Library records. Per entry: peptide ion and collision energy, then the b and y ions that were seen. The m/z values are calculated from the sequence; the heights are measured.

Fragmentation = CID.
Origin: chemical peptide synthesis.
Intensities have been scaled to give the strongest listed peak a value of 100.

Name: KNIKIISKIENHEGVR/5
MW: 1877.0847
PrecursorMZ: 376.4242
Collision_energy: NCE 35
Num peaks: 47
122.076 1 b2 2+
166.108 1 y3 2+
175.119 21 y1
230.629 4 y4 2+
242.666 2 b4 2+
243.145 2 b2
266.513 1 b7 3+
274.187 3 y2
299.159 4 y5 2+
299.208 4 b5 2+
309.211 1 b8 3+
318.498 30 y8 3+
331.209 37 y3
346.906 18 b9 3+
355.750 8 b6 2+
356.180 18 y6 2+
356.229 18 b3
389.920 1 b10 3+
390.207 40 y10 3+
399.266 1 b7 2+
420.702 16 y7 2+
427.902 100 y11 3+
427.934 100 b11 3+
460.251 24 y4
463.313 13 b8 2+
465.597 50 y12 3+
473.621 23 b12 3+
477.244 19 y8 2+
484.324 7 b4
508.295 6 y13 3+
516.635 1 b13 3+
519.855 1 b9 2+
535.642 1 b14 3+
541.291 2 y9 2+
545.990 1 y14 3+
584.807 17 y10 2+
597.310 1 y5
597.408 1 b5
641.349 3 y11 2+
641.398 3 b11 2+
710.492 1 b6
711.353 1 y6
774.449 1 b13 2+
797.524 2 b7
840.396 1 y7
875.502 1 y15 2+
953.480 1 y8

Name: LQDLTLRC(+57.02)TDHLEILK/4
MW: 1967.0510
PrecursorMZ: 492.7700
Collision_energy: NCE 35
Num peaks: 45
147.113 1 y1
187.144 1 y3 2+
242.150 4 b2
251.494 1 y6 3+
260.197 1 y2
308.207 1 y5 2+
357.177 2 b3
373.281 1 y3
376.737 3 y6 2+
376.862 3 y9 3+
428.896 1 y10 3+
434.250 1 y7 2+
451.891 2 b11 3+
466.590 1 y11 3+
470.261 1 b4
500.273 1 y12 3+
500.766 1 b8 2+
502.324 1 y4
532.600 2 b13 3+
537.968 11 y13 3+
551.290 1 b9 2+
564.790 2 y9 2+
570.294 8 b14 3+
571.309 4 b5
576.310 100 y14 3+
608.803 2 b10 2+
615.408 3 y5
618.996 30 y15 3+
642.840 1 y10 2+
677.333 2 b11 2+
684.393 1 b6
699.382 1 y11 2+
733.875 1 b12 2+
749.906 3 y12 2+
752.466 1 y6
798.396 2 b13 2+
806.448 1 y13 2+
840.494 1 b7
854.938 4 b14 2+
867.493 1 y7
911.480 1 b15 2+
968.541 1 y8
1101.572 1 b9
1128.572 1 y9
1216.599 1 b10

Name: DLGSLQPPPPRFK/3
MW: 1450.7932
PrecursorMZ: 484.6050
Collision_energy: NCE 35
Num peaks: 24
147.113 1 y1
229.118 18 b2
286.140 2 b3
294.181 1 y2
322.698 1 y5 2+
371.224 2 y6 2+
373.172 3 b4
419.750 12 y7 2+
450.282 1 y3
486.256 1 b5
540.322 8 y9 2+
547.335 1 y4
579.817 1 b11 2+
583.838 14 y10 2+
612.348 100 y11 2+
614.314 4 b6
644.388 2 y5
653.351 1 b12 2+
668.890 1 y12 2+
711.367 1 b7
741.441 1 y6
808.420 1 b8
838.493 1 y7
1079.636 1 y9

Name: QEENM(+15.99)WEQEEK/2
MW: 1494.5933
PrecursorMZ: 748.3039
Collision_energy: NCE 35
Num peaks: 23
258.108 11 b2
276.155 14 y2
331.653 1 y5 2+
387.151 23 b3
405.198 21 y3
498.211 4 y7 2+
501.194 2 b4
533.257 61 y4
555.232 27 y8 2+
619.753 16 y9 2+
648.229 5 b5
662.299 69 y5
684.275 18 y10 2+
834.309 6 b6
848.378 100 y6
963.351 11 b7
995.414 29 y7
1091.410 7 b8
1109.457 26 y8
1220.452 8 b9
1238.499 24 y9
1349.495 9 b10
1367.542 2 y10

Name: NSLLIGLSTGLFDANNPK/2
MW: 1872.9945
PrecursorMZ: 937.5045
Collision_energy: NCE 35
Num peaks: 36
315.166 11 b3
358.208 2 y3
428.250 12 b4
472.251 3 y4
488.248 1 y9 2+
541.334 14 b5
543.289 7 y5
582.288 1 y11 2+
598.356 9 b6
638.830 1 y12 2+
658.315 19 y6
667.341 5 y13 2+
711.440 18 b7
723.883 7 y14 2+
780.425 24 y15 2+
798.472 26 b8
805.384 26 y7
836.967 5 y16 2+
880.483 2 y17 2+
899.520 14 b9
918.468 14 y8
956.541 3 b10
975.489 42 y9
1069.625 11 b11
1076.537 100 y10
1163.569 76 y11
1216.694 10 b12
1276.653 19 y12
1331.721 4 b13
1333.675 90 y13
1402.758 3 b14
1446.759 23 y14
1516.801 5 b15
1559.843 5 y15
1630.844 11 b16
1727.896 1 b17

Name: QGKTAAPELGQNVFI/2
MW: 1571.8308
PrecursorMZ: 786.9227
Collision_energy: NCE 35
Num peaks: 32
279.170 10 y2
314.182 2 b3
327.682 1 b7 2+
378.239 1 y3
415.230 1 b4
477.256 1 b10 2+
486.267 6 b5
492.282 2 y4
541.285 5 b11 2+
557.304 44 b6
598.307 4 b12 2+
620.340 2 y5
647.841 27 b13 2+
654.357 1 b7
677.362 7 y6
694.383 1 y13 2+
721.375 24 b14 2+
722.893 3 y14 2+
790.446 1 y7
896.484 13 b9
919.488 2 y8
953.505 2 b10
1016.541 100 y9
1081.564 6 b11
1087.578 15 y10
1158.615 2 y11
1195.607 3 b12
1259.663 5 y12
1294.675 6 b13
1387.758 1 y13
1441.743 1 b14
1444.779 1 y14

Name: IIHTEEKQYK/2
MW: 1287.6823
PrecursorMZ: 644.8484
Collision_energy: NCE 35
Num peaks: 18
227.175 4 b2
310.176 8 y2
364.234 13 b3
438.235 8 y3
465.282 5 b4
531.764 100 y8 2+
566.330 23 y4
571.796 10 b9 2+
588.306 23 y9 2+
594.325 7 b5
695.372 10 y5
723.367 15 b6
824.415 6 y6
851.462 7 b7
925.463 29 y7
979.521 14 b8
1062.521 14 y8
1142.584 13 b9